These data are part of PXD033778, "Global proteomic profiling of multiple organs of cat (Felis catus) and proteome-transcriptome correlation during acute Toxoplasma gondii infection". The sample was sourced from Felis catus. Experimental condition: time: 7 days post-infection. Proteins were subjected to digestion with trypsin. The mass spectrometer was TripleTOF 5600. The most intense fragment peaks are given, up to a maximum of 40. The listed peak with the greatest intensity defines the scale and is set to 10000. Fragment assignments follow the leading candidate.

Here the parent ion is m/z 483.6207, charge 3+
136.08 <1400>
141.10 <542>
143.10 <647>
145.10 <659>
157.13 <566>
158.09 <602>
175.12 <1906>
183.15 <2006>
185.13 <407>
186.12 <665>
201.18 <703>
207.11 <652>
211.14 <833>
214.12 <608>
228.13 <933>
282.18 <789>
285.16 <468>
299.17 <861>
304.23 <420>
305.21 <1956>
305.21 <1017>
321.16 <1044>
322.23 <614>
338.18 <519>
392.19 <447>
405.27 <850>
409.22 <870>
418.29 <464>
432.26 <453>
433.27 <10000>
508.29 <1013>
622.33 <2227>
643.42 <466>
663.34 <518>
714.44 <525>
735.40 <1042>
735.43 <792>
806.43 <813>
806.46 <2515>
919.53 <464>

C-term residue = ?
R = arginine.

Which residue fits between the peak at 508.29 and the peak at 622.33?
The gap is 114.04, which matches asparagine (N), residue mass 114.04.

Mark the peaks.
{"y(1)+": 175.12, "y(2)+": 338.18, "y(3)+": 409.22, "y(4)+": 508.29, "y(5)+": 622.33, "y(7)+": 806.46, "y(8)+": 919.53, "b(1)+": 433.27, "b(3)+": 643.42, "b(4)+": 714.44, "y(1)-NH3+": 158.09, "y(2)-NH3+": 321.16, "y(3)-NH3+": 392.19, "a(1)+": 405.27, "int LA-CO": 157.13, "int PL-CO": 183.15, "int LA": 185.13, "int NV-CO": 186.12, "int PL": 211.14, "int NV": 214.12, "int LN": 228.13, "int PLA": 282.18, "int NVA": 285.16, "int ALN": 299.17, "immonium Y": 136.08, "cleaved tag": 305.21}

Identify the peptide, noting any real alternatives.
(itraq8)-QPLALNVAYR [very strong, 99%]

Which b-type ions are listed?
b1, b3 and b4.

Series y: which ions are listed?
y1, y2, y3, y4, y5, y7 and y8.